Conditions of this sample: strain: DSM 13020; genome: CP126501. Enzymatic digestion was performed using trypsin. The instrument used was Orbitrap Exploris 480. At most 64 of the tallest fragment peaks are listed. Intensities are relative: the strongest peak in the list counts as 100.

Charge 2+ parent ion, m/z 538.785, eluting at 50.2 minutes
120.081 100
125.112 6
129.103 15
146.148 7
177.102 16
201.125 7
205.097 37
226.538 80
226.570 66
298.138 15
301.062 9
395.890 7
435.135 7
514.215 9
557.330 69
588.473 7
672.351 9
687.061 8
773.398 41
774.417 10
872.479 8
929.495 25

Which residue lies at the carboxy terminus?
K (lysine).

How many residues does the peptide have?
Residues: 10.

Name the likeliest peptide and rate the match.
FGVTDPEALK (high)

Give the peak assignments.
{"120.081": "imm. F", "129.103": "y1-H2O", "177.102": "a2", "201.125": "int. VT", "205.097": "b2", "298.138": "int. PEA", "557.330": "y5", "672.351": "y6", "773.398": "y7", "872.479": "y8", "929.495": "y9"}

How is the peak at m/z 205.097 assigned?
It is b2 at m/z 205.097: the first 2 residues (FG), charge 1+.

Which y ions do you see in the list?
y5, y6, y7, y8 and y9.